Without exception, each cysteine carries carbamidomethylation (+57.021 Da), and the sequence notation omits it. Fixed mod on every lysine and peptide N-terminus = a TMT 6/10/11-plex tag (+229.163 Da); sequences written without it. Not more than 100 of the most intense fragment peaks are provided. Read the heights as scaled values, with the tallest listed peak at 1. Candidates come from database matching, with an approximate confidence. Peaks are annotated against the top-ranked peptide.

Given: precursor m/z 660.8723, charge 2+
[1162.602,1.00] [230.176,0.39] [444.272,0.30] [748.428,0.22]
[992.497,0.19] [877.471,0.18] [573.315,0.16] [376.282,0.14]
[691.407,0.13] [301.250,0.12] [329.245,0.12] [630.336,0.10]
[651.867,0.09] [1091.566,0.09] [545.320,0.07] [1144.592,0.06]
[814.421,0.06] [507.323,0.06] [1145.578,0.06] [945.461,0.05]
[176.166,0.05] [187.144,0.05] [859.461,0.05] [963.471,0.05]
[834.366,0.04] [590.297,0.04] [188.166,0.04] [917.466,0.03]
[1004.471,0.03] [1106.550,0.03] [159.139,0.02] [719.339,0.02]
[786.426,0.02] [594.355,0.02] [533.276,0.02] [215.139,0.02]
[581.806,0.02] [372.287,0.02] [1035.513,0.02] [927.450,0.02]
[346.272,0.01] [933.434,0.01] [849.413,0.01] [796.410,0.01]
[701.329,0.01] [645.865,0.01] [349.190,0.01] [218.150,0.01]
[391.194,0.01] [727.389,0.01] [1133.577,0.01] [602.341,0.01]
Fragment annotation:
a1+: 301.250
b1+: 329.245
y1+: 376.282
b2+: 444.272
y2+: 507.323
a3+: 545.320
b3+: 573.315
y3+: 594.355
a4+: 602.341
b4+: 630.336
parent-H2O++: 651.867
y4+: 691.407
b5+: 727.389
y5+: 748.428
a6+: 786.426
b6-H2O+: 796.410
b6+: 814.421
y6-H2O+: 859.461
y6+: 877.471
a7+: 917.466
b7-H2O+: 927.450
b7+: 945.461
y7+: 992.497
Shortlist:
1. VDEGPSMK [99%]
Elemental formula: C51[13C]8H99N11[15N]2O18S
Monoisotopic mass: 1319.7161 Da
Mass error: +10.6 ppm
Explained intensity: 50%
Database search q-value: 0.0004
Protein: Large ribosomal subunit protein uL22 (rplV, P61177)
Organism: Escherichia coli
Precursor neutral mass: 1319.730 Da
Specificity: one end was not made by the enzyme
Stretches of unproven order: none

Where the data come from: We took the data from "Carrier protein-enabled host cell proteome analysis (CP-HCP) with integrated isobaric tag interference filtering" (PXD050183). Organism(s): Escherichia coli. Digestion was done with trypsin. The instrument was Orbitrap Fusion, and the fragmentation method was HCD.